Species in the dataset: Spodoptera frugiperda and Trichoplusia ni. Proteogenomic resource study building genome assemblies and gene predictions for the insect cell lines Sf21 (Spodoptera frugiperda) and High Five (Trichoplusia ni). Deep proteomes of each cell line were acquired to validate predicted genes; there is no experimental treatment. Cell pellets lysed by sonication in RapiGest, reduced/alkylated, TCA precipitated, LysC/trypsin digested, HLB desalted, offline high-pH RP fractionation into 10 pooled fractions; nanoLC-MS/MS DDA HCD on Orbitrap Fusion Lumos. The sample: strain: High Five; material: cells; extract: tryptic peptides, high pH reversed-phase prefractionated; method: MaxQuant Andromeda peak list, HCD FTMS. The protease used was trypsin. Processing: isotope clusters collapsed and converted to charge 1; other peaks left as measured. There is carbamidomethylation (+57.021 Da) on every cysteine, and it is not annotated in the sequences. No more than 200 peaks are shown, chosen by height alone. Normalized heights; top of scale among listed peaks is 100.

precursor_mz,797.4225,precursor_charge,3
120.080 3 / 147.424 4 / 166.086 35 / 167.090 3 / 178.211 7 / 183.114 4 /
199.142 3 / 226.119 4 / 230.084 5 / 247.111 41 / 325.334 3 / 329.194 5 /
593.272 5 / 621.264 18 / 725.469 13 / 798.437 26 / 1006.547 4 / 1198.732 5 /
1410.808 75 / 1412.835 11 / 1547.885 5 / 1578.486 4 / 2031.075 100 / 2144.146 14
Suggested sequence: VM[Oxidation]IPQEEHPDINFVGLLIGPR (prob. 0.90)
Modifications: oxidation on M2; Error: -0.3 ppm; Intensity explained: 72%; Order not shown by the fragments: V1-M2, P4-E7, P9-D10, I11-V14, G15-I18, G19-R21
Annotated peaks:
2031.075,y18
1410.808,y13
247.111,b2
621.264,int. PQEEH
2144.146,y19
725.469,y7
1198.732,y11
329.194,y3
1547.885,y14
183.114,b2-CH4SO
226.119,int. PQ
120.080,Imm-F